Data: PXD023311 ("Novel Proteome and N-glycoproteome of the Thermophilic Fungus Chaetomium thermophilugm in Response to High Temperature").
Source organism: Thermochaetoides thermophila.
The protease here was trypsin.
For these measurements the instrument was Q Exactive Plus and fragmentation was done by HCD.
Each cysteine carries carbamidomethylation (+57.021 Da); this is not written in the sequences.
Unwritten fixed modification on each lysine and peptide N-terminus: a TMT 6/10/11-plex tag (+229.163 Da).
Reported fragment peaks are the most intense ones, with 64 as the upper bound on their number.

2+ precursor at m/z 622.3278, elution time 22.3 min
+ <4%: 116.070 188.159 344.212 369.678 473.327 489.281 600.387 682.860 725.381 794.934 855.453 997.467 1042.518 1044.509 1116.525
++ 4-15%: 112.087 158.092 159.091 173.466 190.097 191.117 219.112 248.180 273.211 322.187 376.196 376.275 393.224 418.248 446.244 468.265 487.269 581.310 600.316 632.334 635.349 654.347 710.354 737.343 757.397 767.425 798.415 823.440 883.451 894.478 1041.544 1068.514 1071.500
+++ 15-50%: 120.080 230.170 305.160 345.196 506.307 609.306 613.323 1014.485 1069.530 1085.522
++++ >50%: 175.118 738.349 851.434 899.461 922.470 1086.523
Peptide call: DTYELAFR
ID confidence: near certain
Chemical formula: C54[13C]4H87N12[15N]O17; Precursor error: -3.0 ppm; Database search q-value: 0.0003; Organism: Chaetomium thermophilum; Observed mass: 1242.641 Da; Residues whose order the peaks leave open: none
Peak assignments: immonium R-NH3 112.09; immonium F 120.08; y1-NH3+ 158.09; y1+ 175.12; int AF-CO 191.12; int AF 219.11; tag ion 230.17; y2-NH3+ 305.16; y2+ 322.19; b1+ 345.20; y3-NH3+ 376.20; y3+ 393.22; a2+ 418.25; b2+ 446.24; y4-NH3+ 489.28; y4+ 506.31; a3+ 581.31; b3+ 609.31; parent-H2O++ 613.32; y5+ 635.35; a4+ 710.35; b4+ 738.35; y6+ 798.42; a5+ 823.44; b5+ 851.43; a6+ 894.48; y7+ 899.46; b6+ 922.47; a7+ 1041.54; b7+ 1069.53